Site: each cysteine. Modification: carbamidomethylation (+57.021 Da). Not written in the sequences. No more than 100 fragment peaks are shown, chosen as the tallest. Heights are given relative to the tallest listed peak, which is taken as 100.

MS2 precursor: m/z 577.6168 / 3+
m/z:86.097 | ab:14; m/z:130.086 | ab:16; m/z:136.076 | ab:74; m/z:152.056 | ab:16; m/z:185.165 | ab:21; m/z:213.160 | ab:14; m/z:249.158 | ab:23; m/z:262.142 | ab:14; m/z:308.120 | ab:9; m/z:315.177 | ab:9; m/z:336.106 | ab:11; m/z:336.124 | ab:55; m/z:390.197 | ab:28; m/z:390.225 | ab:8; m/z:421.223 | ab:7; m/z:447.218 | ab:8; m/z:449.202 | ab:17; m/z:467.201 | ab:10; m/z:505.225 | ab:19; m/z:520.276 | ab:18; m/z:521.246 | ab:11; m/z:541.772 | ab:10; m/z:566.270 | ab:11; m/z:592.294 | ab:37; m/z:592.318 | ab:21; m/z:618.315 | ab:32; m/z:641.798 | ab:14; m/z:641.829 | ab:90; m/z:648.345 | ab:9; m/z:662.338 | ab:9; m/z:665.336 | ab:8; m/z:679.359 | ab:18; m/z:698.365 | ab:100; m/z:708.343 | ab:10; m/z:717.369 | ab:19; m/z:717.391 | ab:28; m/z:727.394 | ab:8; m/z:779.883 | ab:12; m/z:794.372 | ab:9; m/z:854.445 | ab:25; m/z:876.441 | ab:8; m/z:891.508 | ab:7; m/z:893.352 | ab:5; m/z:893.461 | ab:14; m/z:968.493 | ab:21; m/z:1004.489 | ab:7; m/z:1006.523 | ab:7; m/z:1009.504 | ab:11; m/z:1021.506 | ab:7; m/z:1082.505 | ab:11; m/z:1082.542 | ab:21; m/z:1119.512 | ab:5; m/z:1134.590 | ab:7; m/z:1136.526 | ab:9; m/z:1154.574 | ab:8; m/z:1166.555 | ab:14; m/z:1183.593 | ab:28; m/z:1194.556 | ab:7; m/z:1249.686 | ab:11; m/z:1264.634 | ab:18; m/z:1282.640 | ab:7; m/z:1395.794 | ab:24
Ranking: {"DGYIVTNNHVIDGADK": "very high, 99%"}
Mods: none
Chemical formula: C74H115N21O27
Calculated monoisotopic mass: 1729.8271 Da
Precursor error: +0.8 ppm
Intensity explained: 64%
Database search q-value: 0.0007
Observed mass: 1729.829 Da
Residues whose order the peaks leave open: D1-G2, G13-A14, D15-K16
Peak assignments:
y2 +DK 262.14
y4 +GA 390.20
y5 +D 505.23
y6 +I 618.32
y7 +V 717.37
y8 +H 854.45
y9 +N 968.49
y10 +N 1082.51
y10^2 541.77
y11 +T 1183.59
y11^2 592.29
y12 +V 1282.64
y12^2 641.83
y13^2 +I 698.37
y14^2 +Y 779.88
b3 +DGY 336.12
b4 +I 449.20
y1-NH3 130.09
y11-NH3 1166.56
y12-H2O 1264.63
b12-H2O^2 662.34
a3 308.12
internal-IV-CO 185.17
internal-IV 213.16
internal-TNNH 467.20
L/I immonium 86.10
Y immonium 136.08

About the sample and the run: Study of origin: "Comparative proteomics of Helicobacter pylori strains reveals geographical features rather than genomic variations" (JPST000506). Experimental condition: organism: Helicobacter pylori. Protein digestion was performed with trypsin.